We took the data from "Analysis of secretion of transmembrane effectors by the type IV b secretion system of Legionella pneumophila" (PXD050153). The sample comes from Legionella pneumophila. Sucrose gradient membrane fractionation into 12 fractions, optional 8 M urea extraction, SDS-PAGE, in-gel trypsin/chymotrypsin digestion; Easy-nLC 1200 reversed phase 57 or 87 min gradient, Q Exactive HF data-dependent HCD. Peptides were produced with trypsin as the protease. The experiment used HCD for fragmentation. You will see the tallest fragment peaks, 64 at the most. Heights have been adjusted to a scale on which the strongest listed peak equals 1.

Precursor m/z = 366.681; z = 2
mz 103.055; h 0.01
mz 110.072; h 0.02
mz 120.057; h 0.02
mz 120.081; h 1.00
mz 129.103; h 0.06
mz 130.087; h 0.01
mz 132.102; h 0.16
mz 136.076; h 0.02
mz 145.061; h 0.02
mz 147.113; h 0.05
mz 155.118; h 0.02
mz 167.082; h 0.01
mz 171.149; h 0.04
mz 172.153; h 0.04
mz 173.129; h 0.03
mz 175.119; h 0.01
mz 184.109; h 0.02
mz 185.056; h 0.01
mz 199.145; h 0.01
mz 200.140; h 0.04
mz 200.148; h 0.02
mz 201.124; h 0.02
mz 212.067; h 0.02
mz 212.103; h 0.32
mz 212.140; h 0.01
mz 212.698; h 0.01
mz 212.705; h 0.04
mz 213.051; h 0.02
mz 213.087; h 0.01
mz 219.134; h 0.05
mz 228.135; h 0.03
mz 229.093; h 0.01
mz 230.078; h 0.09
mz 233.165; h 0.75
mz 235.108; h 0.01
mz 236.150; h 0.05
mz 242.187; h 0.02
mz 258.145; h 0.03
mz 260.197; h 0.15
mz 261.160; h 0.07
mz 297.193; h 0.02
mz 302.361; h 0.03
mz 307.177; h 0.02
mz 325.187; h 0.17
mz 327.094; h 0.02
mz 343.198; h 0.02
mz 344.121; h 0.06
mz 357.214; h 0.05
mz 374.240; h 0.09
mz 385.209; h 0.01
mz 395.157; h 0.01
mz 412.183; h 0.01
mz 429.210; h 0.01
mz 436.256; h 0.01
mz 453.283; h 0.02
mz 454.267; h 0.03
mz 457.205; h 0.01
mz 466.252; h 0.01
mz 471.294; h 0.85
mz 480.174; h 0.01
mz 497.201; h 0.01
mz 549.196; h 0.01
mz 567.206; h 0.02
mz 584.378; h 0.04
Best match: DNNIGSL, 0.70
Neutral mass: 731.347 Da
Interpreted peaks:
mz 103.055; h 0.01; label n/a
mz 110.072; h 0.02; label n/a
mz 120.057; h 0.02; label n/a
mz 120.081; h 1.00; label n/a
mz 129.103; h 0.06; label n/a
mz 130.087; h 0.01; label n/a
mz 132.102; h 0.16; label y1
mz 136.076; h 0.02; label n/a
mz 145.061; h 0.02; label n/a
mz 147.113; h 0.05; label n/a
mz 155.118; h 0.02; label n/a
mz 167.082; h 0.01; label n/a
mz 171.149; h 0.04; label n/a
mz 172.153; h 0.04; label n/a
mz 173.129; h 0.03; label n/a
mz 175.119; h 0.01; label n/a
mz 184.109; h 0.02; label n/a
mz 185.056; h 0.01; label n/a
mz 199.145; h 0.01; label n/a
mz 200.140; h 0.04; label n/a
mz 200.148; h 0.02; label n/a
mz 201.124; h 0.02; label y2-H2O
mz 212.067; h 0.02; label b2-H2O
mz 212.103; h 0.32; label n/a
mz 212.140; h 0.01; label n/a
mz 212.698; h 0.01; label n/a
mz 212.705; h 0.04; label n/a
mz 213.051; h 0.02; label b2-NH3
mz 213.087; h 0.01; label n/a
mz 219.134; h 0.05; label y2
mz 228.135; h 0.03; label n/a
mz 229.093; h 0.01; label n/a
mz 230.078; h 0.09; label b2
mz 233.165; h 0.75; label n/a
mz 235.108; h 0.01; label n/a
mz 236.150; h 0.05; label n/a
mz 242.187; h 0.02; label n/a
mz 258.145; h 0.03; label y3-H2O
mz 260.197; h 0.15; label n/a
mz 261.160; h 0.07; label n/a
mz 297.193; h 0.02; label n/a
mz 302.361; h 0.03; label n/a
mz 307.177; h 0.02; label n/a
mz 325.187; h 0.17; label n/a
mz 327.094; h 0.02; label b3-NH3
mz 343.198; h 0.02; label n/a
mz 344.121; h 0.06; label b3
mz 357.214; h 0.05; label n/a
mz 374.240; h 0.09; label n/a
mz 385.209; h 0.01; label n/a
mz 395.157; h 0.01; label n/a
mz 412.183; h 0.01; label n/a
mz 429.210; h 0.01; label a4
mz 436.256; h 0.01; label n/a
mz 453.283; h 0.02; label n/a
mz 454.267; h 0.03; label n/a
mz 457.205; h 0.01; label b4
mz 466.252; h 0.01; label n/a
mz 471.294; h 0.85; label n/a
mz 480.174; h 0.01; label n/a
mz 497.201; h 0.01; label b5-NH3
mz 549.196; h 0.01; label n/a
mz 567.206; h 0.02; label n/a
mz 584.378; h 0.04; label n/a